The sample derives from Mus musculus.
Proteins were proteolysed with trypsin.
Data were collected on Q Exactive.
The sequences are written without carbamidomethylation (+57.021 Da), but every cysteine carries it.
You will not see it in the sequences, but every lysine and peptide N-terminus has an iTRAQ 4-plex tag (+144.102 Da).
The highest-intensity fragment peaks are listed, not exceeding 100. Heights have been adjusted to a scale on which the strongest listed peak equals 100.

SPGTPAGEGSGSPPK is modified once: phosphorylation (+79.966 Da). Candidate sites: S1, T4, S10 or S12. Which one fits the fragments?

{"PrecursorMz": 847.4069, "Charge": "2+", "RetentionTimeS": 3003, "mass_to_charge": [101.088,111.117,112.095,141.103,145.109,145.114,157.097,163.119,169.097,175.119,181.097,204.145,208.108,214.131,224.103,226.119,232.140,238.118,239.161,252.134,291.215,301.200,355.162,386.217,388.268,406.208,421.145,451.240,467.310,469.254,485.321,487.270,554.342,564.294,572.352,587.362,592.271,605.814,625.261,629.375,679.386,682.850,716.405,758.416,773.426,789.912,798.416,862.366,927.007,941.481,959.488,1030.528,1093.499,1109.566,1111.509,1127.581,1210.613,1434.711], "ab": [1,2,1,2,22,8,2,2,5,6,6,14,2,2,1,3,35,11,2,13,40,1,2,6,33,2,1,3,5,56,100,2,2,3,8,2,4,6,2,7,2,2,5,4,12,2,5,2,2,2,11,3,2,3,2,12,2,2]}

With the modification on T4 there is a fit to b1 at 232.140 and b3 at 386.217; with it on S1 there is not. Ion(s) y7 at 773.426, y9 at 959.488 and y11 at 1127.581: match for T4, no match for S10. Judged by y7 at 773.426, y9 at 959.488 and y11 at 1127.581, the fit is to T4 and not to S12. The site is T4: SPGT[Phospho]PAGEGSGSPPK.

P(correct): 99%
Fragment matches: y1 (291.215) | y2 (388.268) | y3 (485.321) | y4 (572.352) | y5 (629.375) | y6 (716.405) | y7 (773.426) | y9 (959.488) | y10 (1030.528) | y11 (1127.581) | y11²⁺ (564.294) | b1 (232.140) | b3 (386.217) | y3-H2O (467.310) | y4-H2O (554.342) | y9-H2O (941.481) | y11-H2O (1109.566) | y12-H3PO4 (1210.613) | y12-H3PO4²⁺ (605.814) | y14-H3PO4²⁺ (682.850) | b4-H3PO4 (469.254) | b12-H3PO4 (1111.509) | a1 (204.145) | a2 (301.200) | precursor-H3PO4²⁺ (798.416) | internal PA-CO (141.103) | internal PA (169.097) | internal PAG (226.119) | internal PAGE (355.162) | intact tag (145.109)